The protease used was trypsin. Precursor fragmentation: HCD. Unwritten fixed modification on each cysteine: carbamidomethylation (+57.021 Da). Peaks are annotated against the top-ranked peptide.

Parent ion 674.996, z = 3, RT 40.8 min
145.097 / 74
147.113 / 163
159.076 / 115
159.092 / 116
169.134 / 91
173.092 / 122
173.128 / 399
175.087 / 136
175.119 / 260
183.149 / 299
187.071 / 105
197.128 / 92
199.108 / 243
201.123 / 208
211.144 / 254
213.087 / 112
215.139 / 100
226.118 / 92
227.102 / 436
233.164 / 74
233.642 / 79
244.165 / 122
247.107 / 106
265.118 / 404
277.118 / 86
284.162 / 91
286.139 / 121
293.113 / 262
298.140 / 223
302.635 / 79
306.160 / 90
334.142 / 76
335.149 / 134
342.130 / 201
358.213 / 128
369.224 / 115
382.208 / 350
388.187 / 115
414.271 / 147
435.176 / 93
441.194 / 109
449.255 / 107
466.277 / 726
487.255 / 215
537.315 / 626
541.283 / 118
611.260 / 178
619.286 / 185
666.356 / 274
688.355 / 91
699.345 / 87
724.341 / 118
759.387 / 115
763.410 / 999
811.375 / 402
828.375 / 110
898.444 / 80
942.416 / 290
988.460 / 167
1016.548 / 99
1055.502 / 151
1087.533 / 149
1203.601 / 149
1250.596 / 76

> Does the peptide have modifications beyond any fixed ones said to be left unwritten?
No, nothing to report.

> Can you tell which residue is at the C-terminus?
Residue: arginine (R).

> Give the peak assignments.
y_1 +R at 175.119, y_3 +PP at 369.224, y_4 +P at 466.277, y_4++ at 233.642, y_5 +A at 537.315, y_6 +E at 666.356, y_7 +P at 763.410, y_7++ at 382.208, y_11 at 1203.601, b_2 +DA at 187.071, b_3 +F at 334.142, y_4-NH3 at 449.255, y_9-H2O++ at 487.255, a_2 at 159.076, internal-PEA at 298.140, internal-EPD at 342.130, internal-FPI at 358.213, internal-PDEV at 441.194

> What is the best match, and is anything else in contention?
#1 DAFPIFEPDEVPEAPPPR: near certain, 99%

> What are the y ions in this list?
y1, y3, y4, y5, y6, y7 and y11.

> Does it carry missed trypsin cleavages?
The peptide contains none.

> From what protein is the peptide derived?
V-type proton ATPase subunit a (EmuJ_000227800, A0A087W1M9), residues 75 to 92.